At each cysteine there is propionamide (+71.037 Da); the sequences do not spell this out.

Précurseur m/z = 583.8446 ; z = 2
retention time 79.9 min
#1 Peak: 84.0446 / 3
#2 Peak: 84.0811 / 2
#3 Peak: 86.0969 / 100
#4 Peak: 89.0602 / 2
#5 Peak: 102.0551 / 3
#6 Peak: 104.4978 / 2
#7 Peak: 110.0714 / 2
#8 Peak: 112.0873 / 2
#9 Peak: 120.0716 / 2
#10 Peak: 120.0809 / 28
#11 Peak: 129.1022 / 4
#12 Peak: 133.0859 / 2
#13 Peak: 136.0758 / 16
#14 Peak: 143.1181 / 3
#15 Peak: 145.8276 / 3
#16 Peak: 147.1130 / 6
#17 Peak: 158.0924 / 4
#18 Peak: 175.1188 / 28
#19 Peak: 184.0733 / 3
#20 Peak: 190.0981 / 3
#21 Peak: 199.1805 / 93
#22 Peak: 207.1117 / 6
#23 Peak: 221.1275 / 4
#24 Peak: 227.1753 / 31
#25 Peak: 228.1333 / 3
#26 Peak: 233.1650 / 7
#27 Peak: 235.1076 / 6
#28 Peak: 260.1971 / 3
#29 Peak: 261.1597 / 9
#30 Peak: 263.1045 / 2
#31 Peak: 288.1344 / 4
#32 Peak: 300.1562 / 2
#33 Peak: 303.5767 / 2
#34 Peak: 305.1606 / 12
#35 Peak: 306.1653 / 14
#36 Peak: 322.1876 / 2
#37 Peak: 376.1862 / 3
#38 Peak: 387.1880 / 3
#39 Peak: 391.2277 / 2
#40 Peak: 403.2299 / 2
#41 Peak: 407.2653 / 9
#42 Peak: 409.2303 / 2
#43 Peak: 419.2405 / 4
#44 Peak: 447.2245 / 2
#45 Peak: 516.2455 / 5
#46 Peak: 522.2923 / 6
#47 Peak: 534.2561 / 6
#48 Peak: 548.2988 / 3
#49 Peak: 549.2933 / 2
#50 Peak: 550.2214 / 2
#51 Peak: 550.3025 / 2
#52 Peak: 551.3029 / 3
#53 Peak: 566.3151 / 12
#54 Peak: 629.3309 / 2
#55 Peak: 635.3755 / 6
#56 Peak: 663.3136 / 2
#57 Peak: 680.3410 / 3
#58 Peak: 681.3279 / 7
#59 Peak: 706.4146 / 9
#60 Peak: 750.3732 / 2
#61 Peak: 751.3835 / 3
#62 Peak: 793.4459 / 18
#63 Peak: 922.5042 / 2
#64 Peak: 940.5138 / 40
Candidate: LIFSALDFIK
Assignment confidence: high
PTMs: none; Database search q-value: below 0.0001; From protein: Cyclic GMP-AMP phosphodiesterase SMPDL3A (SMPDL3A, Q3ZC91); Protein positions: 84-93; Precursor neutral mass: 1165.675 Da; Stretches of unproven order: none
Fragment ions: 84.08 = Imm-K-NH3 | 86.10 = Imm-L/I | 120.08 = Imm-F | 129.10 = y1-H2O | 147.11 = y1 | 199.18 = a2 | 207.11 = internal-FS-CO | 227.18 = b2 | 233.17 = internal-IF-CO | 235.11 = internal-FS | 260.20 = y2 | 261.16 = internal-IF | 263.10 = internal-DF | 300.16 = internal-ALD | 376.19 = internal-LDF | 387.19 = internal-SALD | 407.27 = y3 | 447.22 = internal-ALDF | 522.29 = y4 | 635.38 = y5 | 706.41 = y6 | 793.45 = y7 | 922.50 = y8-H2O | 940.51 = y8

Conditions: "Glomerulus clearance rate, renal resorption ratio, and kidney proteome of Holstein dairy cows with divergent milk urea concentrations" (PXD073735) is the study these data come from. Species sampled: Bos taurus. Experimental condition: strain: German Holstein; material: kidney cortex and medulla; medium: total mixed ration, 15% crude protein. The proteins underwent trypsin digestion. Recorded on Q Exactive HF.